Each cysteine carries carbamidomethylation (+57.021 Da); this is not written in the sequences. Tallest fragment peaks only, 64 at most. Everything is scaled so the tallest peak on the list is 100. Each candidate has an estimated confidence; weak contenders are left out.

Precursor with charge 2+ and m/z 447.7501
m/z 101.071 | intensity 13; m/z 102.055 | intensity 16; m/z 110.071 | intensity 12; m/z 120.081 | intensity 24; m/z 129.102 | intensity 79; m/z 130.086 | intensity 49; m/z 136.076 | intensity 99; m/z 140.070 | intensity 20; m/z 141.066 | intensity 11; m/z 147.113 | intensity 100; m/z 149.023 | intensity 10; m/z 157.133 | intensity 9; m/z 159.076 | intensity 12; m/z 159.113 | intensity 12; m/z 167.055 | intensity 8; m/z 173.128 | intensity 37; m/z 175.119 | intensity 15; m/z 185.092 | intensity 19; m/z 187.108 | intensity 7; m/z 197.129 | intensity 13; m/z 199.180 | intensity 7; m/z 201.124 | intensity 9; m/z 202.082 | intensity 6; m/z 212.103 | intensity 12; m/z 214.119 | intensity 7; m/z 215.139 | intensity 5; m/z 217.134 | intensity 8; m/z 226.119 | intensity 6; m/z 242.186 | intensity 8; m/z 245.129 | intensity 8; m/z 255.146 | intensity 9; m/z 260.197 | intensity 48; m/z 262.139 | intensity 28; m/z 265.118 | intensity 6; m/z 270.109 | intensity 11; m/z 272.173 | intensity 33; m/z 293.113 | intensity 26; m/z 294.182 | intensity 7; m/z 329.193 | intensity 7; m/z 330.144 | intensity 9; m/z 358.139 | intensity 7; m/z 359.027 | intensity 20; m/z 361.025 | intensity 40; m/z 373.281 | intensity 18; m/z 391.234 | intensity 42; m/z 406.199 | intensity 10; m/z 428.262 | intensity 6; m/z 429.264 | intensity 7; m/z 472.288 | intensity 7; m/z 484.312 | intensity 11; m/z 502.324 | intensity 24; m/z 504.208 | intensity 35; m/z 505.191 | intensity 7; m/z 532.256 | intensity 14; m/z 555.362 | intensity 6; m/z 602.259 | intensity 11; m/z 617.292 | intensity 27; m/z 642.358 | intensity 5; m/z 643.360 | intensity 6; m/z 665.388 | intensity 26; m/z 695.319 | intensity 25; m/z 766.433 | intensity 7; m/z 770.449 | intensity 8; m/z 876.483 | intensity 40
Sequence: QTYEILK
Probability correct: 99%
Not ruled out: none
PTMs: none | Formula: C41H67N9O13 | Calculated mass: 893.4858 Da | Precursor mass error: -0.2 ppm | Intensity explained: 48% | Backbone bonds with an ion: 6 of 6 | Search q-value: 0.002 | Observed mass: 893.486 Da
Fragment assignments: 101.071 (a_1), 102.055 (imm(E)), 129.102 (y_1-18), 130.086 (y_1-17), 136.076 (imm(Y)), 147.113 (y_1), 212.103 (b_2-18), 242.186 (y_2-18), 260.197 (y_2), 373.281 (y_3), 406.199 (internal YEI), 484.312 (y_4-18), 502.324 (y_4), 504.208 (b_4-18), 505.191 (b_4-17), 617.292 (b_5-18), 665.388 (y_5), 766.433 (y_6)

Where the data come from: The sample was prepared from Xenopus laevis. The study characterises the protein composition of calvaria (frontoparietal) bone from metamorphic Xenopus laevis tadpoles, to compare variation between sister proteins produced by gene duplication. Bone matrix proteins were extracted sequentially with guanidine (E1) and then EDTA (E2) and analysed by shotgun proteomics. The sample: material: calvaria bone (frontoparietal); time: stage NF60 (metamorphic tadpole). Protease used: trypsin. Instrument for these spectra: Q Exactive HF-X. Note that fragments of known charge are reported as if singly charged.